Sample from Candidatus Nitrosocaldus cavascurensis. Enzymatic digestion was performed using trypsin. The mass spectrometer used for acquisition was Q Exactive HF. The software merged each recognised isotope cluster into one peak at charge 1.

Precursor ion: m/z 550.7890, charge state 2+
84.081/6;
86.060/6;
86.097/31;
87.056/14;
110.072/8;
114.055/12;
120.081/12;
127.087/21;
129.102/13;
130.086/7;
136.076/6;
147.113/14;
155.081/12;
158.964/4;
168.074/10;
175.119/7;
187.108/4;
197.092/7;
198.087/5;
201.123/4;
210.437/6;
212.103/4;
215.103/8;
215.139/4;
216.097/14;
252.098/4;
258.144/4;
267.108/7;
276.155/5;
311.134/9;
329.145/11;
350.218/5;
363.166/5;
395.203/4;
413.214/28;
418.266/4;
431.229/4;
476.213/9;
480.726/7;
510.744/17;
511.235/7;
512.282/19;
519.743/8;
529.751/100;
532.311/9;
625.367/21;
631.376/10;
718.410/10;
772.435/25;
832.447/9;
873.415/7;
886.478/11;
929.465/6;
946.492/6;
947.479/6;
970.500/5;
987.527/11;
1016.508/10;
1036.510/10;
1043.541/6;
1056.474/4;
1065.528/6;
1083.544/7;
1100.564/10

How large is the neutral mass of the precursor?
The calculation (m/z − 1.00728) × 2 returns 1099.563 Da.

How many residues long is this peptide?
11 residues long.

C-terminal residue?
Lysine, i.e. K.

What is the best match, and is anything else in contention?
GPNNSVNTGIK [99%]

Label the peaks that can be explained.
imm. L/I = 86.097; a2 = 127.087; y1 = 147.113; imm. N = 87.056; y1-H2O = 129.102; b2 = 155.081; y6 = 631.376; prec = 1100.564; y7 = 718.410; y5 = 532.311; y8 = 832.447; y1-NH3 = 130.086; imm. K-NH3 = 84.081; y9-NH3 = 929.465; y9 = 946.492; y10 = 1043.541; y5-NH3²⁺ = 258.144; y4 = 418.266; b3-NH3 = 252.098

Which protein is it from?
Ammonia monooxygenase/methane monooxygenase, subunit C (amoC, A0A2K5APV8), residues 87 to 97.

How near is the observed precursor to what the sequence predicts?
Calculated m/z 550.7884 implies an error of +1.1 ppm.